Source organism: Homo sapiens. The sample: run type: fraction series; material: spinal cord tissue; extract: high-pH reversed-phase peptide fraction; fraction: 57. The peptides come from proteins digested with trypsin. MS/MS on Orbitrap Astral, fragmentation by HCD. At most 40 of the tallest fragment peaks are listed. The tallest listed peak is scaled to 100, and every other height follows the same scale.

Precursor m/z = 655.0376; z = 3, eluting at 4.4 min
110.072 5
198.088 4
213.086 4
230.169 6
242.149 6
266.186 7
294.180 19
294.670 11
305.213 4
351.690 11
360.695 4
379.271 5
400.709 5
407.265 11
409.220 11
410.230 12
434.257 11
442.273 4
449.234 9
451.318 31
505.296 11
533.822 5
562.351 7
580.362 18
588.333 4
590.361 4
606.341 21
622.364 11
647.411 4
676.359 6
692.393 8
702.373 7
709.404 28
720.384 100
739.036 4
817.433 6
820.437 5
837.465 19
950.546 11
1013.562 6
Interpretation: (+304.21)-EATNPPVIQEEK(+304.21) (very high)
Modified residues: a TMTpro tag on the N-terminus and a TMTpro tag on K12
Elemental formula: C74[13C]14H145N17[15N]4O28
Monoisotopic mass: 1962.0919 Da
Source protein: Protein disulfide-isomerase A3 (PDIA3, P30101)
Location: 483-494
Stretches of unproven order: P6-V7
Peak annotations: 242.149 [int(IQ)], 294.180 [int(PPV)], 305.213 [intact tag], 407.265 [int(PPVI)], 410.230 [y4-H2O^2], 434.257 [b1], 451.318 [y1], 505.296 [b2], 562.351 [y2-H2O], 580.362 [y2], 588.333 [b3-H2O], 606.341 [b3], 622.364 [y8^2], 692.393 [a4], 702.373 [b4-H2O], 709.404 [y3], 720.384 [b4], 817.433 [b5], 820.437 [y4-NH3], 837.465 [y4], 950.546 [y5], 1013.562 [b7]